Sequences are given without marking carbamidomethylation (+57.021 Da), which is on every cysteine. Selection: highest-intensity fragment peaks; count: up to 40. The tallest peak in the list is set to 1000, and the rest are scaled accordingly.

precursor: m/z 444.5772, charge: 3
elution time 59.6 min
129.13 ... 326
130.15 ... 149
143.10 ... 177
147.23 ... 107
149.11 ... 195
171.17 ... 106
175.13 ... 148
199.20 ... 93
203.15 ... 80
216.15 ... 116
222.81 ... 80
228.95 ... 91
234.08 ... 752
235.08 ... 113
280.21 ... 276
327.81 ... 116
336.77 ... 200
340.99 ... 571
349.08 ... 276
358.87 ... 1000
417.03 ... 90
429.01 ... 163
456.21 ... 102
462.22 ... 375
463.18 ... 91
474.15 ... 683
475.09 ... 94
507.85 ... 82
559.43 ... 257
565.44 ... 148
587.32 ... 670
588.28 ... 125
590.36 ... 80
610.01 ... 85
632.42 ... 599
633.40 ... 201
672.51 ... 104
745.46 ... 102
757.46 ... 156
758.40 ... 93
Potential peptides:
1) DSDRIIGLLDSK | very strong
Mods: none
Elemental formula: C56H98N16O21
Precursor error: +0.4 ppm
Bonds covered: 10 of 11
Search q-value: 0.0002
Species: Methylorubrum extorquens
Precursor neutral mass: 1330.710 Da
Order not fixed by the main ion series: D1-S2
Peak identities: 234.08: y2, 474.15: b4, 587.32: b5, 632.42: y6, 462.22: y4, 129.13: y1-18, 349.08: y3, 633.40: y6 M+1, 757.46: b7, 565.44: y10(2+), 175.13: a2 or y3(2+), 588.28: b5 M+1, 216.15: y2-18, 147.23: y1, 745.46: y7, 456.21: b4-18, 475.09: b4 M+1, 758.40: b7 M+1, 463.18: y4 M+1, 507.85: y9(2+), 203.15: b2

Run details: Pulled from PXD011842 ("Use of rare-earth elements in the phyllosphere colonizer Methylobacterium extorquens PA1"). Sample species: Methylorubrum extorquens PA1. Recorded for this sample: strain: PA1; material: bacterial cells. Protein cleavage by trypsin. For these measurements the instrument was Orbitrap Fusion and fragmentation was done by HCD. Fragments were measured at unit resolution, so match them within 0.5 m/z.